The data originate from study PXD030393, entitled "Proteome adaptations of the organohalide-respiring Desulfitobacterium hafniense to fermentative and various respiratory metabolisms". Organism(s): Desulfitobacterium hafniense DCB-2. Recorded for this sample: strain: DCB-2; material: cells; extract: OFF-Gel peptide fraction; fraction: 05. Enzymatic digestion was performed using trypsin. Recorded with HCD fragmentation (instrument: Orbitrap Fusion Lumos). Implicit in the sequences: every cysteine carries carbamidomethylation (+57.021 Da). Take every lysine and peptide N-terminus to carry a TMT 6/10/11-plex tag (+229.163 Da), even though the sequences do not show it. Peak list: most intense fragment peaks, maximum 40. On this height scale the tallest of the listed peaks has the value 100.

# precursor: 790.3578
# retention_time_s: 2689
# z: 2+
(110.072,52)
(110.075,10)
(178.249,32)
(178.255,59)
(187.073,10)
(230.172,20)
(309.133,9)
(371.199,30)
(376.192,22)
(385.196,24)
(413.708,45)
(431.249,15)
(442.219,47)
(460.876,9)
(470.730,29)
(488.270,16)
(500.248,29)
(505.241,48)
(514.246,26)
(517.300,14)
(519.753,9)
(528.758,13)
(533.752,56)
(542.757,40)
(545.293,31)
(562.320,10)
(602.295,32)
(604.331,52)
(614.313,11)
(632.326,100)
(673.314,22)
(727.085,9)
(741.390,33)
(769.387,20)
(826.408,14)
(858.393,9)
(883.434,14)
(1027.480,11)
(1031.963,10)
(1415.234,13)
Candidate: GGSGGSHGGGSGFGGES
Reliability: 99%
Runners-up: none
Precursor error: +9.4 ppm
Matched intensity: 70%
Bonds covered: 11 of 16
Protein's organism: Homo sapiens
Precursor neutral mass: 1578.701 Da
Specificity: one end was not made by the enzyme
Residues the ladder does not order: G1-S3, F13-G15, E16-S17
Labelled peaks:
| m/z | ion |
|---|---|
| 110.072 | H immonium |
| 187.073 | internal GE |
| 230.172 | tag ion |
| 309.133 | internal HGGG |
| 413.708 | b(8)^2 |
| 431.249 | b(3) |
| 442.219 | b(9)^2 |
| 470.730 | b(10)^2 |
| 488.270 | b(4) |
| 505.241 | b(11)-H2O^2 |
| 514.246 | b(11)^2 |
| 517.300 | a(5) |
| 533.752 | b(12)-H2O^2 |
| 542.757 | b(12)^2 |
| 545.293 | b(5) |
| 604.331 | a(6) |
| 614.313 | b(6)-H2O |
| 632.326 | b(6) |
| 673.314 | b(15)^2 |
| 741.390 | a(7) |
| 769.387 | b(7) |
| 826.408 | b(8) |
| 883.434 | b(9) |
| 1027.480 | b(11) |